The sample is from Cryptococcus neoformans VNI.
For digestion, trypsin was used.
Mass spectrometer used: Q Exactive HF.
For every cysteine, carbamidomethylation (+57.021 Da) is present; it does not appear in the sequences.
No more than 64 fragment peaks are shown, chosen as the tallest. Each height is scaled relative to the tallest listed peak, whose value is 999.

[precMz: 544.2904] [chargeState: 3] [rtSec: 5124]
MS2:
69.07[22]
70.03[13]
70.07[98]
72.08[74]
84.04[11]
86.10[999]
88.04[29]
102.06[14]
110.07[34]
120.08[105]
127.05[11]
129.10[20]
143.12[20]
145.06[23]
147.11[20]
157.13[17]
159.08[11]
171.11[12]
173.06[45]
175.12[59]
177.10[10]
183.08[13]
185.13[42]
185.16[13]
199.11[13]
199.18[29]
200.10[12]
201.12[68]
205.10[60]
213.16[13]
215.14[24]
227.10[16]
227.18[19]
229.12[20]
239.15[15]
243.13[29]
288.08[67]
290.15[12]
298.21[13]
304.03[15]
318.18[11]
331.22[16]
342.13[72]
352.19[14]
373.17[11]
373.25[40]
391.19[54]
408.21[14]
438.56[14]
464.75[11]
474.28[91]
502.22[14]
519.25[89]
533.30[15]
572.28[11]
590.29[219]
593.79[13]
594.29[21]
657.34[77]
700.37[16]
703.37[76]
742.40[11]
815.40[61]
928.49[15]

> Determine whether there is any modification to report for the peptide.
Modifications to report: none.

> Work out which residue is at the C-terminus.
Arginine (R)

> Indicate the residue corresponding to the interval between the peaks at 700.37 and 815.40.
Gap 115.03: aspartate (D), residue mass 115.03.

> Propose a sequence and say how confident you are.
RFGLPEDIIAQTDR (confidence 0.99)

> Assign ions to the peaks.
y1+ at 175.12, y2+ at 290.15, y3+ at 391.19, y4+ at 519.25, y5+ at 590.29, y6+ at 703.37, y6++ at 352.19, b4+ at 474.28, b6+ at 700.37, b7+ at 815.40, b7++ at 408.21, b8+ at 928.49, b8++ at 464.75, y4-NH3+ at 502.22, y5-H2O+ at 572.28, internal GL-CO at 143.12, internal IA-CO at 157.13, internal GL at 171.11, internal FG-CO at 177.10, internal IA at 185.13, internal PE-CO at 199.11, internal II-CO at 199.18, internal AQ at 200.10, internal DI-CO at 201.12, internal FG at 205.10, internal PE at 227.10, internal II at 227.18, internal DI at 229.12, internal IIA at 298.21, internal FGL at 318.18, internal PED at 342.13, imm. P at 70.07, imm. E-H2O at 84.04, imm. L/I at 86.10, imm. D at 88.04, imm. E at 102.06, imm. F at 120.08

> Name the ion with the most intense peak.
Peak at m/z 86.10, assigned imm. L/I: the immonium ion of leucine or isoleucine.

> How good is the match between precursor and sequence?
Calculated m/z 544.2898 implies an error of +1.2 ppm.

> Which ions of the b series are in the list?
b4, b6, b7 and b8.